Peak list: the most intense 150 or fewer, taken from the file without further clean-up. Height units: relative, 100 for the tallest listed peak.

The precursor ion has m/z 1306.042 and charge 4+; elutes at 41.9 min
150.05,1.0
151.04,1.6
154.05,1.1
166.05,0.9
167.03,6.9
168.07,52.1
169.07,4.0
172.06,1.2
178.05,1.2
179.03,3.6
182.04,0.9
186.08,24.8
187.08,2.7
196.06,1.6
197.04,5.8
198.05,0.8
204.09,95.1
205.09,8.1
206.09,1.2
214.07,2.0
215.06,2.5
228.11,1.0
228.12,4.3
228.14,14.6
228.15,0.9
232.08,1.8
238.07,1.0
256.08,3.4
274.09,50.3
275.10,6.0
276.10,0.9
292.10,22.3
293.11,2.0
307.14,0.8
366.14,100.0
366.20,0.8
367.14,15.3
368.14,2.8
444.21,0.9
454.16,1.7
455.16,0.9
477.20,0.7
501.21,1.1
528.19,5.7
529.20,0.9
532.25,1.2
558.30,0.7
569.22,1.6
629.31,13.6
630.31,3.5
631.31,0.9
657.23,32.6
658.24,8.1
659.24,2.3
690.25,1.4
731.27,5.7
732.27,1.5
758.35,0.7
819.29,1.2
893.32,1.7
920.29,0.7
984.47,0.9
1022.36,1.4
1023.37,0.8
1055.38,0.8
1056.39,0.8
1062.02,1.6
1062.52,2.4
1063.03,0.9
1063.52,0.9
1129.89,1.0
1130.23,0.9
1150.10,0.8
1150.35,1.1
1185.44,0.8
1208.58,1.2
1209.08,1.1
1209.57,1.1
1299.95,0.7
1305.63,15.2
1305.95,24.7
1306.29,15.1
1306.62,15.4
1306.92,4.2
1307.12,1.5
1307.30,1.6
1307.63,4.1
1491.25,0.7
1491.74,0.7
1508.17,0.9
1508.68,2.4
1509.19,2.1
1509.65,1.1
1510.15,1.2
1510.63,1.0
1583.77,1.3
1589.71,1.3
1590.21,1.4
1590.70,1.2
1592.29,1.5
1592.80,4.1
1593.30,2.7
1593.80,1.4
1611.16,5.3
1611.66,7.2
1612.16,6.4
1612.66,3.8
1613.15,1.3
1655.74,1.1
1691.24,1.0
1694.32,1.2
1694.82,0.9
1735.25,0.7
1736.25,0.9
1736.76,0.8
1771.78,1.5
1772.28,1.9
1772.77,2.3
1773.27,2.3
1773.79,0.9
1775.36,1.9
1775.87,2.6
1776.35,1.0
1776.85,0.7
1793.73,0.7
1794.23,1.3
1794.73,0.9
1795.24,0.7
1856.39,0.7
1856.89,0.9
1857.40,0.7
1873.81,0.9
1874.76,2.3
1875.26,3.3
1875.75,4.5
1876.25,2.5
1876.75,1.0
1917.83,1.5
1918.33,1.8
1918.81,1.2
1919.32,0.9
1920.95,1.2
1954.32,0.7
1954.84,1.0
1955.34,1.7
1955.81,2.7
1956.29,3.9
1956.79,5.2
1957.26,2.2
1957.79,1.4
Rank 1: no confident match
Precursor neutral mass: 5220.139 Da

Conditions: Sample details: material: serum. The proteins had been digested by trypsin. Peptide fragmentation: HCD.